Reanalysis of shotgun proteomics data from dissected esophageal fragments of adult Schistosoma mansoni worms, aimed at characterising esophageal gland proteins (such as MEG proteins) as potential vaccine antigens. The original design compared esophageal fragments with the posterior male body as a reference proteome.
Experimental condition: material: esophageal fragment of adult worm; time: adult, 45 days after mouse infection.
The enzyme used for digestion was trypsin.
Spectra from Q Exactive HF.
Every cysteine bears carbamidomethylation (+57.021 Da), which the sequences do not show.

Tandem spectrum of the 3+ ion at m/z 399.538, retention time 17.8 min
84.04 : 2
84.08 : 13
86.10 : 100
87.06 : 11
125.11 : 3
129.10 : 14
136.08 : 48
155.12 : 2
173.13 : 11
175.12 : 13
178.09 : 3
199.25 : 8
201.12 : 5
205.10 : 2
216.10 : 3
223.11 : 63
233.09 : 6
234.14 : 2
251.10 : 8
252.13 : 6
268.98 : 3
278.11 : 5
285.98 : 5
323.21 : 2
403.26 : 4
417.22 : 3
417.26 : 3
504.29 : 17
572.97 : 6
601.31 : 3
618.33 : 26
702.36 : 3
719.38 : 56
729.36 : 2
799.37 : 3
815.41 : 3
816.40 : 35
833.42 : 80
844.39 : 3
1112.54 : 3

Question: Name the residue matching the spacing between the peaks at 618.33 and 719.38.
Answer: A difference of 101.05 is observed; it matches threonine (T), residue mass 101.05.

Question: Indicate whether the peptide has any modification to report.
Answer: No, nothing to report.

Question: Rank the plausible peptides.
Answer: LSYNTNSNKR
Confidence: 0.99
Other contenders: none

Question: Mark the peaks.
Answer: y1 175.12; y3 417.26; y4 504.29; y5 618.33; y6 719.38; y7 833.42; y7++ 417.22; b2 201.12; y5-NH3 601.31; y6-NH3 702.36; y7-H2O 815.41; y7-NH3 816.40; a2 173.13; int(NT) 216.10; int(SY-CO) 223.11; int(SY-H2O) 233.09; int(SY) 251.10; int(YN) 278.11; K-NH3 immonium 84.08; L/I immonium 86.10; N immonium 87.06; Y immonium 136.08

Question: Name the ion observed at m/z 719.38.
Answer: Ion y6 is the peak at m/z 719.38: the last 6 residues (TNSNKR), charge 1+.